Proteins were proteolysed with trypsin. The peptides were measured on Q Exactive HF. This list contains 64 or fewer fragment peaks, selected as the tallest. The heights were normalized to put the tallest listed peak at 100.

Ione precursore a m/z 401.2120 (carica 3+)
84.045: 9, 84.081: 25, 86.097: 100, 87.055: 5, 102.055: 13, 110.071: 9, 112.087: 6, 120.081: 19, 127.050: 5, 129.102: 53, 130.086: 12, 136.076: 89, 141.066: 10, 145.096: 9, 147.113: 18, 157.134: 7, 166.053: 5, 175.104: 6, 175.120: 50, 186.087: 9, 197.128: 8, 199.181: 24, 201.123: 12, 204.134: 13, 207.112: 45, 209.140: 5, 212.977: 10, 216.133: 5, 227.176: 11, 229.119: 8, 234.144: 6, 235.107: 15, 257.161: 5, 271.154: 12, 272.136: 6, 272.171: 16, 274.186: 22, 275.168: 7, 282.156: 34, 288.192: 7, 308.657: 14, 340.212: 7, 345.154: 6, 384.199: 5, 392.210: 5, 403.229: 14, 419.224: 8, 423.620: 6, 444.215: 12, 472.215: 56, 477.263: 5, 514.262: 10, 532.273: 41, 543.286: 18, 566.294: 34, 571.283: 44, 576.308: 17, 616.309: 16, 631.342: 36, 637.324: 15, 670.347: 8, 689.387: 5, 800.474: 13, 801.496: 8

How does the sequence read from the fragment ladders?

The neutral mass is 1200.614 Da for the 3+ precursor at m/z 401.2120.

Series: y; read from: C-terminus; start: water plus a proton (19.018):
y1 175.120: +156.102 = R
y2 274.186: +99.066 = V
y3 403.229: +129.043 = E
y4 532.273: +129.044 = E
y5 631.342: +99.069 = V
From the end of the y ladder to the whole peptide (MH+): 570.28 = a gap of unknown composition

The b ions, taken from the N-terminus, build up from a proton (1.007):
b2 272.136: +271.129 = a gap that may be D + R (this step gives no order)
b4 472.215: +200.079 = a gap that may be A + E (this step gives no order)
b5 571.283: +99.068 = V
b6 670.347: +99.064 = V

Reading, N- to C-terminus: {271.129}{200.079}VVEEVR (unresolved stretches are given as masses).

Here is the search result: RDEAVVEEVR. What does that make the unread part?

RD weighs 271.128, for the gap of 271.129.
EA weighs 200.080, for the gap of 200.079.
The whole peptide comes to 1200.610 Da, against 1200.614 measured.

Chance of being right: 99%
Ions assigned:
175.120 → y1
274.186 → y2
403.229 → y3
532.273 → y4
631.342 → y5
272.136 → b2
472.215 → b4
571.283 → b5
670.347 → b6
514.262 → b9 2+
257.161 → y2-NH3
543.286 → a5
84.045 → immonium E-H2O
102.055 → immonium E
112.087 → immonium R-NH3